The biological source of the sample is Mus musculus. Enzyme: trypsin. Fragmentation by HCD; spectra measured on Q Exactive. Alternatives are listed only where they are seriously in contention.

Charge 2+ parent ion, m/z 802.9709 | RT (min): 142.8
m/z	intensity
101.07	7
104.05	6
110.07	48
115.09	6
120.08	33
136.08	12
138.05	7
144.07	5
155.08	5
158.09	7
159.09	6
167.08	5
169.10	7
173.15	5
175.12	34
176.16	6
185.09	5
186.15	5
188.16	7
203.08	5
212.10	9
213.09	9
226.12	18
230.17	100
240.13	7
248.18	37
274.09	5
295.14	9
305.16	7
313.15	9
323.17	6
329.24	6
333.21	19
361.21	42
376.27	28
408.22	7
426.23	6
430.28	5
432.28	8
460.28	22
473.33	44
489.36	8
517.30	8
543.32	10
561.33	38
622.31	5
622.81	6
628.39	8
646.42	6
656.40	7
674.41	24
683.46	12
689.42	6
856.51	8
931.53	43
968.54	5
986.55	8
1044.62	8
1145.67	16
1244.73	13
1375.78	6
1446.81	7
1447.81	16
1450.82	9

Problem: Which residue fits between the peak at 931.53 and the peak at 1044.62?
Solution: The difference is 113.09, which corresponds to leucine or isoleucine (L/I), residue mass 113.08.

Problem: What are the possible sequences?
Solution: (tmt)-MVTIPAGSILAFR (prob. 99%)

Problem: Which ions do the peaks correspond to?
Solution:
| m/z | ion |
|---|---|
| 175.12 | y1+ |
| 931.53 | y9+ |
| 1044.62 | y10+ |
| 1145.67 | y11+ |
| 1244.73 | y12+ |
| 361.21 | b1+ |
| 460.28 | b2+ |
| 561.33 | b3+ |
| 674.41 | b4+ |
| 986.55 | b8+ |
| 158.09 | y1-NH3+ |
| 305.16 | y2-NH3+ |
| 543.32 | b3-H2O+ |
| 656.40 | b4-H2O+ |
| 968.54 | b8-H2O+ |
| 333.21 | a1+ |
| 432.28 | a2+ |
| 646.42 | a4+ |
| 226.12 | internal-PAG |
| 313.15 | internal-PAGS |
| 426.23 | internal-PAGSI |
| 104.05 | imm. M |
| 120.08 | imm. F |
| 230.17 | tag ion |